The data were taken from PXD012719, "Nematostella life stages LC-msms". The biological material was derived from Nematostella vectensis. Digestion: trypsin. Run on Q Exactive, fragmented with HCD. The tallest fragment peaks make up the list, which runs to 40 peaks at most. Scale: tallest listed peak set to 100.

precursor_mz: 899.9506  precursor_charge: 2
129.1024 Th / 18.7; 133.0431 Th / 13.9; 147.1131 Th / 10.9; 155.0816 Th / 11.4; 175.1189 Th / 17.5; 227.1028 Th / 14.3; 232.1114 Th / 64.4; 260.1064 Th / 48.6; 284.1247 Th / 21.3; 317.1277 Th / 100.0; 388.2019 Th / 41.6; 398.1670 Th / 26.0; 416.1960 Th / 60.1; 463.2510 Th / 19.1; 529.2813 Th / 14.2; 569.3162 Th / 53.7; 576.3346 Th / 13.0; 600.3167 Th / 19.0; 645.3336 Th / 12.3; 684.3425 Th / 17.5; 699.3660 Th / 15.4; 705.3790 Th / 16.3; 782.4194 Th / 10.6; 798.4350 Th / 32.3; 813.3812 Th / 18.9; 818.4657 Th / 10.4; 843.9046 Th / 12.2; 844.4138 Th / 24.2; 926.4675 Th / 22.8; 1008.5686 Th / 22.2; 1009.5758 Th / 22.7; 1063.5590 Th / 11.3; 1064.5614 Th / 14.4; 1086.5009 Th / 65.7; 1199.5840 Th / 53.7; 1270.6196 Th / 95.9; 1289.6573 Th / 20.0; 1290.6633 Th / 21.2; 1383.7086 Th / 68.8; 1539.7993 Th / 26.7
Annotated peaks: 175.1189 y1+, 569.3162 y5+, 684.3425 y6+, 813.3812 y7+, 926.4675 y8+, 1086.5009 y9+, 1199.5840 y10+, 1270.6196 y11+, 1383.7086 y12+, 1539.7993 y14+, 260.1064 b2+, 317.1277 b3+, 416.1960 b4+, 529.2813 b5+, 600.3167 b6+, 133.0431 a1+, 232.1114 a2+, 388.2019 a4+
Match: C(+57.02)VGVIALC(+57.02)LEDGSLHR
Estimated confidence: firm
Mods: carbamidomethylation on C1 and carbamidomethylation on C8
Chemical formula: C75H127N23O24S2
Calculated mass: 1797.8866 Da
Precursor mass error: +0.0 ppm
Protein: succinate dehydrogenase (NEMVEDRAFT_v1g113343, A7SCJ3)
Organism: Nematostella vectensis
Neutral mass: 1797.887 Da